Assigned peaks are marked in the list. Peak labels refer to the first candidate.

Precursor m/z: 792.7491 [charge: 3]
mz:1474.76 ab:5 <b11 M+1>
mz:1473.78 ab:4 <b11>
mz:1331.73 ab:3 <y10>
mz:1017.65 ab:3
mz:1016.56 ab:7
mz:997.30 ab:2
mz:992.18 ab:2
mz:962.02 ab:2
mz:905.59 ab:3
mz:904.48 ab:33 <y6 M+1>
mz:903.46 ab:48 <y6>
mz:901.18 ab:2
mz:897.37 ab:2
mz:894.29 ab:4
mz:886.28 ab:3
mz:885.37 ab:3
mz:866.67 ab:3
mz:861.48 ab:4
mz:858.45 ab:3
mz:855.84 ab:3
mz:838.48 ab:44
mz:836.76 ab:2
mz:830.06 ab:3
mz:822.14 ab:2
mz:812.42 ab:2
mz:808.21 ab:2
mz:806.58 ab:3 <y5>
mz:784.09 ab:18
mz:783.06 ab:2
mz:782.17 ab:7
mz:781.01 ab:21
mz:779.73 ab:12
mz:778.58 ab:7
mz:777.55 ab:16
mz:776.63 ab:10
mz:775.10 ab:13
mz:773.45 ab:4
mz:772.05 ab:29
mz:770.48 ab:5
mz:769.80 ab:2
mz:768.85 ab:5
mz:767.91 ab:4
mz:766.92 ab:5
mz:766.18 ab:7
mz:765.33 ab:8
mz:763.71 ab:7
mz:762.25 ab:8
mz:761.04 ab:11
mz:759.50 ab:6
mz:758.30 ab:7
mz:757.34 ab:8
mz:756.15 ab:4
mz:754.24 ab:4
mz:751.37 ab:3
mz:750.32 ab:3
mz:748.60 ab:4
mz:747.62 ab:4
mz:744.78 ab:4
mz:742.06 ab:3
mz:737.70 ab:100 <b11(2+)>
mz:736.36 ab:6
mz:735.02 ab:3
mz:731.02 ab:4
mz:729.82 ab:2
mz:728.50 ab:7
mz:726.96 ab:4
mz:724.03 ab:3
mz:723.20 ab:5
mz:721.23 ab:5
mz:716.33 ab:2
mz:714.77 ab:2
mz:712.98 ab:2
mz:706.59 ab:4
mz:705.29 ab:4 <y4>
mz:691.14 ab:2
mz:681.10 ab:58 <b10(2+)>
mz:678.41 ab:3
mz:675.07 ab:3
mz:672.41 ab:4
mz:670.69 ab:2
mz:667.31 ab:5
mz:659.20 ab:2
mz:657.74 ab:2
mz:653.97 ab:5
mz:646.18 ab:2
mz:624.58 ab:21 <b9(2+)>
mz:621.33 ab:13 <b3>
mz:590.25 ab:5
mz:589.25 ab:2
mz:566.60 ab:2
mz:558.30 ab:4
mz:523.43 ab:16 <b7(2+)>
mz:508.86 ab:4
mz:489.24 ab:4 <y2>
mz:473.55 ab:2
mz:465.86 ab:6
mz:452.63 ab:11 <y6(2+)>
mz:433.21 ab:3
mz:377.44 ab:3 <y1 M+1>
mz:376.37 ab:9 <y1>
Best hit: [TMT6plex]-DYLHGDN[Deamidated]SDIIPTDTIK[TMT6plex]
Confidence: 95%
PTMs: a TMT 6/10/11-plex tag on the N-terminus, deamidation on N7 and a TMT 6/10/11-plex tag on K17
Molecular formula: C99[13C]8H168N22[15N]2O36
Calculated monoisotopic mass: 2375.2262 Da
Error: -0.3 ppm
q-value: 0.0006
Organism: Mus musculus
Precursor neutral mass: 2375.225 Da

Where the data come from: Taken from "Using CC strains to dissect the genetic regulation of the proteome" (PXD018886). The sample was obtained from Mus musculus. Sample conditions: material: liver; strain: Collaborative Cross inbred strains (mixed); mixed: 10 Collaborative Cross mice of both sexes plus pooled reference channel. Protein cleavage by trypsin. The peptide ions were fragmented by CID; the mass spectrometer was Orbitrap Fusion Lumos. Fragment tolerance: 0.5 m/z.